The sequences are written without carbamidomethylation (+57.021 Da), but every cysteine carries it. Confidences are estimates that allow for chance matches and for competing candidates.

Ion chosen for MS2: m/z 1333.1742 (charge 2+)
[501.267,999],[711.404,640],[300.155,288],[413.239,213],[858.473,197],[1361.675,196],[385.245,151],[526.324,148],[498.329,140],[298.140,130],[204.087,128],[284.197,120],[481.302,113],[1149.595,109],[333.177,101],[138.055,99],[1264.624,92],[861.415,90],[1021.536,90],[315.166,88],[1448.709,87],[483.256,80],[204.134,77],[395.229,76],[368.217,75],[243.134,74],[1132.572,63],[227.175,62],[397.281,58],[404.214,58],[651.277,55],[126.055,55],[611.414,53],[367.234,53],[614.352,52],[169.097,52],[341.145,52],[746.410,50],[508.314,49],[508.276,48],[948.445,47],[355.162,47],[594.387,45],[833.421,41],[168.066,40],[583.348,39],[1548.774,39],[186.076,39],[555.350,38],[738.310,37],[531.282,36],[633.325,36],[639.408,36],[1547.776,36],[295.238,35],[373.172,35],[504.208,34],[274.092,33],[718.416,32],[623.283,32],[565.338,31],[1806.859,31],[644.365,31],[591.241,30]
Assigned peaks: y2+ at 204.134, y3+ at 333.177, y4+ at 404.214, y5+ at 501.267, y6+ at 614.352, y7+ at 711.404, y8+ at 858.473, y9+ at 1021.536, y10+ at 1149.595, y11+ at 1264.624, y12+ at 1361.675, y13+ at 1448.709, y14+ at 1547.776, y17+ at 1806.859, b2+ at 243.134, b3+ at 300.155, b4+ at 413.239, b5+ at 526.324, b6+ at 639.408, y3-H2O+ at 315.166, y5-H2O+ at 483.256, y10-NH3+ at 1132.572, b4-H2O+ at 395.229, b5-H2O+ at 508.314, a4+ at 385.245, a5+ at 498.329, a6+ at 611.414, int. PA at 169.097, int. LL at 227.175, int. GLL at 284.197, int. PAE at 298.140, int. PN[Deamidated]Q at 341.145, int. PAEG at 355.162, int. GLLL at 397.281, int. PN[Deamidated]QY at 504.208, int. PLPAE at 508.276, int. PN[Deamidated]QYF at 651.277, y14+ 13C at 1548.774
Leading candidate: LEGLLLGYGSN[Deamidated]VSPN[Deamidated]QYFPLPAEGK
ID confidence: 95%
Alternatives: none close
Modifications: deamidation on N11 and deamidation on N15
Molecular formula: C123H185N27O39
Precursor error: +0.6 ppm
Bond coverage: 19 of 24
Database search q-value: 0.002
Source protein: Target of Nesh-SH3 (ABI3BP, Q7Z7G0)
Residues: 56-80
Species: Homo sapiens
Precursor neutral mass: 2664.334 Da
Stretches of unproven order: L1-E2, G7-Y8, G9-N11, G24-K25

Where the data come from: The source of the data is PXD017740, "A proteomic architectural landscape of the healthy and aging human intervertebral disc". The sample under study is from Homo sapiens. Spatial proteomics of human lumbar intervertebral discs from a young and an aged cadaver, sampling 11 locations (outer and inner annulus fibrosus, nucleus pulposus and transition zone) across three disc levels to build a reference proteome and describe age-related changes. Recorded for this sample: material: intervertebral disc; extract: 4M guanidine hydrochloride extract, tryptic peptides; fraction: high pH reversed-phase fraction 2. Proteolysis was carried out with trypsin. Instrument and fragmentation method: Orbitrap Fusion Lumos, HCD.